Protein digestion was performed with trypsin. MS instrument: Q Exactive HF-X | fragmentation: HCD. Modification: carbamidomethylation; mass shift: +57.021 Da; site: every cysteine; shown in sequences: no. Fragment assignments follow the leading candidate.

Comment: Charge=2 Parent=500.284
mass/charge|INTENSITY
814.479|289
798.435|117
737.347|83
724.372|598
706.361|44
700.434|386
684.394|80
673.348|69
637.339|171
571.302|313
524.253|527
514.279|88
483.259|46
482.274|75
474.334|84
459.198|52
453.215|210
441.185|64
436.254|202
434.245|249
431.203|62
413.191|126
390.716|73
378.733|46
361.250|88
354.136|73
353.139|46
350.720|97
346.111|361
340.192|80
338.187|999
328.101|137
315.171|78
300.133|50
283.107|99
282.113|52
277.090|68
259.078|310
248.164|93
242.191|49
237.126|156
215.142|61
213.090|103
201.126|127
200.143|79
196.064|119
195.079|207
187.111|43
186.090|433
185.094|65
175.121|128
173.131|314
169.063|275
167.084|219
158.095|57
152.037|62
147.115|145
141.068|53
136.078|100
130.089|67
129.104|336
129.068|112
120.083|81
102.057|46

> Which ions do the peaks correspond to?
y1 +K: 147.115
y2 +T: 248.164
y3 +L: 361.250
y4 +L: 474.334
y6 +PE: 700.434
y6++: 350.720
y7 +N: 814.479
b2 +GQ: 186.090
b3 +N: 300.133
y1-H2O: 129.104
y1-NH3: 130.089
b2-NH3: 169.063
b3-NH3: 283.107
a2: 158.095
PEL internal: 340.192
imm(E): 102.057

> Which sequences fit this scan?
GQNPELLTK (confident)